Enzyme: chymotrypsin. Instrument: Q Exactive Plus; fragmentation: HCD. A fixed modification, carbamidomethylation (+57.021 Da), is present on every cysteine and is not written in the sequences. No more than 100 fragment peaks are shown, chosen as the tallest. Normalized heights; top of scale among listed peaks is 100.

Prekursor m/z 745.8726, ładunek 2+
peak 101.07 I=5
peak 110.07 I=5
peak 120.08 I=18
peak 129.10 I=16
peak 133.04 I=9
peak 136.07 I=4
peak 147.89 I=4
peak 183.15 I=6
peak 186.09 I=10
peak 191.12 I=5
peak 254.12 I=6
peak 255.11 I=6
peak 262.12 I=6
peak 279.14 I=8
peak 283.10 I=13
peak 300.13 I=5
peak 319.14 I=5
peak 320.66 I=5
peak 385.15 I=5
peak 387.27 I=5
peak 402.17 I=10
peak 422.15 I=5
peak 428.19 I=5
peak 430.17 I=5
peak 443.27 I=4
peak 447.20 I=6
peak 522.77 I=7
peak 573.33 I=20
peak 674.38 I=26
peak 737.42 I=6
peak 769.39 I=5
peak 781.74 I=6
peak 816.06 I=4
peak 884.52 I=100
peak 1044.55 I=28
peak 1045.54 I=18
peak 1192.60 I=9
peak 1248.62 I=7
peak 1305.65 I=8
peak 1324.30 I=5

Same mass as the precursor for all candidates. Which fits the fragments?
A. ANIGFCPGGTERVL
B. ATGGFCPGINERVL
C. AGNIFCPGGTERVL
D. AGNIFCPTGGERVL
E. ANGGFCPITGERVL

Option E, ANGGFCPITGERVL. Matched b and y ions stand at 5 for A, 1 for B, 3 for C, 3 for D and 11 for E.

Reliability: 99%
What each peak is: 120.08 = imm(F) | 133.04 = imm(C(cam)) | 186.09 = b2 | 262.12 = int(GGF) | 283.10 = b4-NH3 | 300.13 = b4 | 387.27 = y3 | 422.15 = int(GGFC) | 430.17 = b5-NH3 | 447.20 = b5 | 522.77 = y9++ | 573.33 = y5 | 674.38 = y6 | 884.52 = y8 | 1044.55 = y9 | 1248.62 = y11 | 1305.65 = y12